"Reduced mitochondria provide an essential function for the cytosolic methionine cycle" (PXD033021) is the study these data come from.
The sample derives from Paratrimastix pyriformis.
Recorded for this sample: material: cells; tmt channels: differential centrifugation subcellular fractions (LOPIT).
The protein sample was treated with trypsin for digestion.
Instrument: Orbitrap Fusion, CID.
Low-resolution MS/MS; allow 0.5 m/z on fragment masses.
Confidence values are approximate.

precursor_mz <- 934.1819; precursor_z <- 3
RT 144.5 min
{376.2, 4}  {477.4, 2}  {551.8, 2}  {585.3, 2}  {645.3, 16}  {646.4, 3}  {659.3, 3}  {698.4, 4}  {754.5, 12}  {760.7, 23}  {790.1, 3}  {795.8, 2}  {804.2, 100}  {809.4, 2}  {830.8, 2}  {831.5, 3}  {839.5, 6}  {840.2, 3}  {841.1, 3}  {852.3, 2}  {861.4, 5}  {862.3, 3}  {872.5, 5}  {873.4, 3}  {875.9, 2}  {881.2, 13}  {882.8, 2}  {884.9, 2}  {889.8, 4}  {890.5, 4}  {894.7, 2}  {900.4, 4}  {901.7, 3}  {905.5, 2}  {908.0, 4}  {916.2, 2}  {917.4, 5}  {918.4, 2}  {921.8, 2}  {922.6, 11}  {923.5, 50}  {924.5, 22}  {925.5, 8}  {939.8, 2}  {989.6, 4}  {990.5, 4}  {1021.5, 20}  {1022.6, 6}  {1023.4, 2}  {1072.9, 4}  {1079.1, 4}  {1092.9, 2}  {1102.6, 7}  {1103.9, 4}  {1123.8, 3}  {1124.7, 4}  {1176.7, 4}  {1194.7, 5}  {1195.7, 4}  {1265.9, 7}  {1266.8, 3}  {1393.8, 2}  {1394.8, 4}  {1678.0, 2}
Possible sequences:
- [TMT6plex]-NLQLYGALYQNVATVYDPATK[TMT6plex] [firm, 99%]
Mods: a TMT 6/10/11-plex tag on the N-terminus and a TMT 6/10/11-plex tag on K21
Elemental formula: C123[13C]8H204N28[15N]2O37
Monoisotopic mass: 2799.5213 Da
Precursor mass error: +0.9 ppm
Matched intensity: 63%
Cleavages seen: 14 of 20
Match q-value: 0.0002
Protein match: DJ-1/PfpI domain-containing protein (PAPYR_1665, A0ABQ8UU51)
Protein's organism: Paratrimastix pyriformis
Neutral mass: 2799.524 Da
Peak annotations: y1 (376.2) | y2 (477.4) | y4 (645.3) | y6 (923.5) | y9 (1194.7) | b3 (585.3) | b4 (698.4) | b5 (861.4) | b7 (989.6) | b8 (1102.6) | b10 (1393.8) | b11++ (754.5) | b12++ (804.2) | b13 (1678.0) | b13++ (839.5) | b16++ (1021.5) | y6-H2O (905.5) | b14-H2O++ (881.2) | y4 M+1 (646.4) | b5 M+1 (862.3) | y6 M+1 (924.5) | y9 M+1 (1195.7)